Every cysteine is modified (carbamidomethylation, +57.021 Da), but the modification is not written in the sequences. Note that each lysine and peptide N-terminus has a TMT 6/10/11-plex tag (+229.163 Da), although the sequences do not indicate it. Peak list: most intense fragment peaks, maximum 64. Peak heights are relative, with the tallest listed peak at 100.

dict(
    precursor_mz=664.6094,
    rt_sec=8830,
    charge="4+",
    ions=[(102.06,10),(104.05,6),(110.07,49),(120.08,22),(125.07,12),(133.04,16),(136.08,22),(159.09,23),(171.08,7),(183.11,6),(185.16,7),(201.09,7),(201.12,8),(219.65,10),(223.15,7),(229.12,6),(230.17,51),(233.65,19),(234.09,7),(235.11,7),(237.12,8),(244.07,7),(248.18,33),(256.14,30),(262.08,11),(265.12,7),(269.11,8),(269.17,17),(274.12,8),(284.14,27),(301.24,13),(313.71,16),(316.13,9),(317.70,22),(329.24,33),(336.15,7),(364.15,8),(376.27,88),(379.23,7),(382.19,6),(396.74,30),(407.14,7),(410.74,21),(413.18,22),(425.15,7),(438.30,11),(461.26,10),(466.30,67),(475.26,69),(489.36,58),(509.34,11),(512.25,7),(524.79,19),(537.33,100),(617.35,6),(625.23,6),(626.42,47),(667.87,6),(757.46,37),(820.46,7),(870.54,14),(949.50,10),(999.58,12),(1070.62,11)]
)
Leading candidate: VHAPWEVLCTYAEIMHIK
Confidence: confident
PTMs: only the fixed ones; Molecular formula: C117[13C]8H193N27[15N]2O30S2; Theoretical neutral mass: 2654.4119 Da; Mass error: -1.3 ppm; Matched intensity: 88%; Stretches of unproven order: L8-C9
Interpreted peaks: Imm-E 102.06, Imm-M 104.05, Imm-H 110.07, Imm-C(cam) 133.04, Imm-Y 136.08, Imm-W 159.09, AE internal 201.09, EV-CO internal 201.12, EV internal 229.12, whole tag 230.17, b2++ 233.65, CT-CO internal 234.09, YA internal 235.11, TY-CO internal 237.12, CT-H2O internal 244.07, PW-CO internal 256.14, CT internal 262.08, TY internal 265.12, MH internal 269.11, b3++ 269.17, LC internal 274.12, PW internal 284.14, a1+ 301.24, y3++ 313.71, WE internal 316.13, b4++ 317.70, b1+ 329.24, TYA internal 336.15, YAE internal 364.15, y1+ 376.27, y4++ 379.23, IMH internal 382.19, CTY-H2O internal 407.14, b5++ 410.74, PWE internal 413.18, CTY internal 425.15, a2+ 438.30, b2+ 466.30, b6++ 475.26, y2+ 489.36, a3+ 509.34, PWEV internal 512.25, b7++ 524.79, b3+ 537.33, y8++ 617.35, y3+ 626.42, y9++ 667.87, y4+ 757.46, b5+ 820.46, y5+ 870.54, b6+ 949.50, y6+ 999.58, y7+ 1070.62

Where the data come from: Sample source (organism): Mus musculus. Sample conditions: material: primary lung fibroblasts; tmt channels: control, hypoosmotic, hyperosmotic, low temperature, high temperature (duplicates) mixed in one run. For digestion, trypsin was used. The measurements used Q Exactive as the mass spectrometer and HCD for fragmentation.